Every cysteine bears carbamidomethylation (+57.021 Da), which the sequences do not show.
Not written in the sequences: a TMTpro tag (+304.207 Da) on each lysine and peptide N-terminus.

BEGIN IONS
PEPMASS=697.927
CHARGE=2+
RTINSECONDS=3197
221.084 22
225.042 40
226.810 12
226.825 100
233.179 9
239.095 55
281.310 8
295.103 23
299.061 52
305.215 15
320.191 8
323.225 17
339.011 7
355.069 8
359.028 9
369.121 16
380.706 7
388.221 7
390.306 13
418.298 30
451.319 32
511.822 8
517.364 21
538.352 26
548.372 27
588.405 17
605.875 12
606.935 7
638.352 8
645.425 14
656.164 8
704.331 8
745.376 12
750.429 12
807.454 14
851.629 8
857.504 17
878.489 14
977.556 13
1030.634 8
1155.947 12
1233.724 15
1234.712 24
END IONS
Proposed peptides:
1. LVAGPN(+0.98)SK (98%)
PTMs: deamidation on N6
Monoisotopic mass: 1393.8426 Da
Bond coverage: 6 of 7
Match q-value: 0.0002
Neutral mass: 1393.839 Da
Order not shown by the fragments: P5-N6
Assigned peaks:
| m/z | ion |
|---|---|
| 305.215 | intact tag |
| 390.306 | a1 |
| 418.298 | b1 |
| 451.319 | y1 |
| 517.364 | b2 |
| 538.352 | y2 |
| 588.405 | b3 |
| 645.425 | b4 |
| 750.429 | y4 |
| 807.454 | y5 |
| 857.504 | b6 |
| 878.489 | y6 |
| 977.556 | y7 |

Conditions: Proteolysis: trypsin. These spectra were measured on Orbitrap Fusion Lumos.